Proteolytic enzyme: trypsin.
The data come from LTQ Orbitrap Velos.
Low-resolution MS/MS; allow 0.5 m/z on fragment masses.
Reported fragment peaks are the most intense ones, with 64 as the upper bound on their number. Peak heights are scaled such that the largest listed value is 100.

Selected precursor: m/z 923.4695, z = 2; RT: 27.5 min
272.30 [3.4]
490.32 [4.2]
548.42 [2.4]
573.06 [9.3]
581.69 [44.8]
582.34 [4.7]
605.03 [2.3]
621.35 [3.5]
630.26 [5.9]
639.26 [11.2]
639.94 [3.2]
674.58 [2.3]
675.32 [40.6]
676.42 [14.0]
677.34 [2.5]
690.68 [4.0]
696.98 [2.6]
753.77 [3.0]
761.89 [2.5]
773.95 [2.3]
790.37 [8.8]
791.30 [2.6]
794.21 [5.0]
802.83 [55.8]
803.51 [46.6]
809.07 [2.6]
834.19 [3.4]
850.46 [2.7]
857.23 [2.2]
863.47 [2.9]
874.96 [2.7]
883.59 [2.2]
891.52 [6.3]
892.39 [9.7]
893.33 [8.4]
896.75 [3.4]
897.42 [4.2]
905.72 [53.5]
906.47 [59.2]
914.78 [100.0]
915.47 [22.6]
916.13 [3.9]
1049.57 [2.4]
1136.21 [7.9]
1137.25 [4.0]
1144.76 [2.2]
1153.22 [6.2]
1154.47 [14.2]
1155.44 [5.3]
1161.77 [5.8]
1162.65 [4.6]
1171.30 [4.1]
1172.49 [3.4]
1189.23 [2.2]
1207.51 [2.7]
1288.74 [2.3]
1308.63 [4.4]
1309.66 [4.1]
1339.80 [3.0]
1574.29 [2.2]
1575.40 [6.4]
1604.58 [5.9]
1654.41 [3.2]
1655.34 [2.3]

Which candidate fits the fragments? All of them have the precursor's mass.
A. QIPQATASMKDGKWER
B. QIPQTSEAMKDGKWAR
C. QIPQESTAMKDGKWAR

Best fit: A
How many b and y ions does each candidate match? 12 for A, 4 for B and 4 for C.

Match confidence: confident
Peak labels:
mz,ion
490.32,y3
621.35,b6-H2O
639.26,b6
675.32,y5
676.42,y5 isotope
790.37,y6
791.30,y6 isotope
802.83,y14++
914.78,prec-H2O++
1049.57,y8
1154.47,b11-NH3
1155.44,b11-NH3 isotope
1207.51,y10
1308.63,y11
1309.66,y11 isotope
1604.58,y14